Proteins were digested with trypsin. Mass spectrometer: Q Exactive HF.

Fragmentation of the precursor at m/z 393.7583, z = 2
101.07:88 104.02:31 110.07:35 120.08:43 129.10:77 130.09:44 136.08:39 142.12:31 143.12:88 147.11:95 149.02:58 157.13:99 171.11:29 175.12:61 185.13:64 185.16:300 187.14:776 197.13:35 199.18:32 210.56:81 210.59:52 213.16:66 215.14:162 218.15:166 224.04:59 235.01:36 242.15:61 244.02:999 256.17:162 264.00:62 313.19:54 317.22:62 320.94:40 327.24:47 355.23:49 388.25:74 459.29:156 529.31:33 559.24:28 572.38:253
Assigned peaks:
147.11 → y1
218.15 → y2
317.22 → y3
388.25 → y4
459.29 → y5
572.38 → y6
215.14 → b2
129.10 → y1-H2O
130.09 → y1-NH3
197.13 → b2-H2O
187.14 → a2
242.15 → int(AAV)
256.17 → int(IAA)
313.19 → int(AAVA)
355.23 → int(IAAV)
Candidate: TLIAAVAK
Probability correct: 0.99
Mods: none
Formula: C36H67N9O10
Theoretical neutral mass: 785.5011 Da
Precursor error: +1.2 ppm
Backbone bonds with an ion: 6 of 7